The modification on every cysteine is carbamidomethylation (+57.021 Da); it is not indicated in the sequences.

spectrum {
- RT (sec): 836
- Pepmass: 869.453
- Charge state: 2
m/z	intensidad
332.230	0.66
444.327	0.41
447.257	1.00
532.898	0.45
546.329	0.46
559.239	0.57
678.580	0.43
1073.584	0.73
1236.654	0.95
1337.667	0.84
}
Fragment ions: 332.230 [y_3 +GKK], 447.257 [y_4 +N(+0.98)], 546.329 [y_5 +V], 1073.584 [y_10], 1236.654 [y_11 +Y]
Top candidate: GTIETYDEGLIVN(+0.98)GKK
Chance of being right: 0.70
Other contenders: anything else (0.30)
Observed mass: 1736.891 Da

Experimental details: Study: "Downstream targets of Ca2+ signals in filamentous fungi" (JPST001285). The study asks how calcium signals in hyphae of the filamentous fungus Aspergillus nidulans are passed to downstream targets. GFP- or RFP-tagged calmodulin and the calmodulin-dependent kinases CmkA, CmkB and CmkC were immunoprecipitated, and co-precipitating proteins were identified by LC-MS/MS against an untagged wild type control. This dataset holds two runs from the CmkC pull-down. Conditions of this sample: organism: Aspergillus nidulans. Protease: trypsin. The spectra come from Q Exactive, and fragmentation was by HCD.